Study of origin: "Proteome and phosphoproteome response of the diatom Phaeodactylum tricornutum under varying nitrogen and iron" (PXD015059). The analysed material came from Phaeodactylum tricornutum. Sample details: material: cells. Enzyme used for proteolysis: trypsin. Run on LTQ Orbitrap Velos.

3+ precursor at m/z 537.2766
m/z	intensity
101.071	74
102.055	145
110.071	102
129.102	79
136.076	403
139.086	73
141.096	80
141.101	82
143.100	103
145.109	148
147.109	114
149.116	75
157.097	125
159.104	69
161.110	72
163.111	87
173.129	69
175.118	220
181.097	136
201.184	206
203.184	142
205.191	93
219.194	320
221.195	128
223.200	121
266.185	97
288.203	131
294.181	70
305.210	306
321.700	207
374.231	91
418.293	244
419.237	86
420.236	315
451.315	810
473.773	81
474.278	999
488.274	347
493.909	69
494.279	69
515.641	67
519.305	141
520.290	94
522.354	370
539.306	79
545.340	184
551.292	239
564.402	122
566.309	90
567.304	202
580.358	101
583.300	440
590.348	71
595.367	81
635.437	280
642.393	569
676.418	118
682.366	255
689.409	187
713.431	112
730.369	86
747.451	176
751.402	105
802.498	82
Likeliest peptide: [+304.2054]-DFYESLGVGYR - confident, 99%
Monoisotopic mass: 1608.8091 Da
Bond coverage: 6 of 10
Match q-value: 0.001
Protein: serine--tRNA ligase (PTTT1_LOCUS16383, A0A8J9TAC3)
Residues: 190-200
Protein's organism: Phaeodactylum tricornutum
Order not fixed by the main ion series: S5-L6, G7-Y10
Explained peaks:
101.071	74	unassigned
102.055	145	Imm-E
110.071	102	unassigned
129.102	79	unassigned
136.076	403	Imm-Y
139.086	73	unassigned
141.096	80	unassigned
141.101	82	unassigned
143.100	103	unassigned
145.109	148	unassigned
147.109	114	unassigned
149.116	75	unassigned
157.097	125	unassigned
159.104	69	unassigned
161.110	72	unassigned
163.111	87	unassigned
173.129	69	unassigned
175.118	220	y1
181.097	136	unassigned
201.184	206	unassigned
203.184	142	unassigned
205.191	93	unassigned
219.194	320	unassigned
221.195	128	unassigned
223.200	121	unassigned
266.185	97	unassigned
288.203	131	unassigned
294.181	70	unassigned
305.210	306	intact tag
321.700	207	unassigned
374.231	91	unassigned
418.293	244	unassigned
419.237	86	unassigned
420.236	315	b1
451.315	810	unassigned
473.773	81	unassigned
474.278	999	unassigned
488.274	347	unassigned
493.909	69	unassigned
494.279	69	unassigned
515.641	67	unassigned
519.305	141	unassigned
520.290	94	unassigned
522.354	370	unassigned
539.306	79	a2
545.340	184	unassigned
551.292	239	y5
564.402	122	unassigned
566.309	90	unassigned
567.304	202	b2
580.358	101	unassigned
583.300	440	unassigned
590.348	71	unassigned
595.367	81	unassigned
635.437	280	unassigned
642.393	569	unassigned
676.418	118	unassigned
682.366	255	unassigned
689.409	187	unassigned
713.431	112	unassigned
730.369	86	b3
747.451	176	unassigned
751.402	105	y7
802.498	82	unassigned